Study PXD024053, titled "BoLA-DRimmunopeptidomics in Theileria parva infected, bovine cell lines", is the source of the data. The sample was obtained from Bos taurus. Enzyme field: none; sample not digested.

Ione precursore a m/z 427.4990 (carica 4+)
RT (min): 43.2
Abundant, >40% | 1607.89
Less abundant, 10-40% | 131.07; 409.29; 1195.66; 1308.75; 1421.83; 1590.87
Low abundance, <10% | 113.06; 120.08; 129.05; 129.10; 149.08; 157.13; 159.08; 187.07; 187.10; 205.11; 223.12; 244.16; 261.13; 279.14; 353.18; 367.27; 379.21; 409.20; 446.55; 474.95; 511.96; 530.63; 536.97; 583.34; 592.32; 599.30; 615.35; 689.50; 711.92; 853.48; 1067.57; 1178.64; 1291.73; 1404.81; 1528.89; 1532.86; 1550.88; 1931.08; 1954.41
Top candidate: VGEIIKRFEQKGFR
Certainty: 99%
Modified residues: none | Molecular formula: C78H127N23O20 | Calculated mass: 1705.9628 Da | Matched intensity: 71% | Backbone bonds with an ion: 8 of 13 | From protein: Nucleoside diphosphate kinase B (NME2, Q3T0Q4) | Protein's organism: Bos taurus | Measured neutral mass: 1705.967 Da | Stretches of unproven order: R7-K11, G12-F13
Explained peaks:
y13+	1607.89
y11+	1421.83
y10+	1308.75
y9+	1195.66
y13-NH3+	1590.87
y12+	1550.88
b13+	1532.86
a2+	129.10
y8+	1067.57
y10-NH3+	1291.73
internal GE	187.07
y3+	379.21
internal GE-CO	159.08
b10-NH3++	592.32
y11-NH3+	1404.81
y9-NH3+	1178.64
immonium F	120.08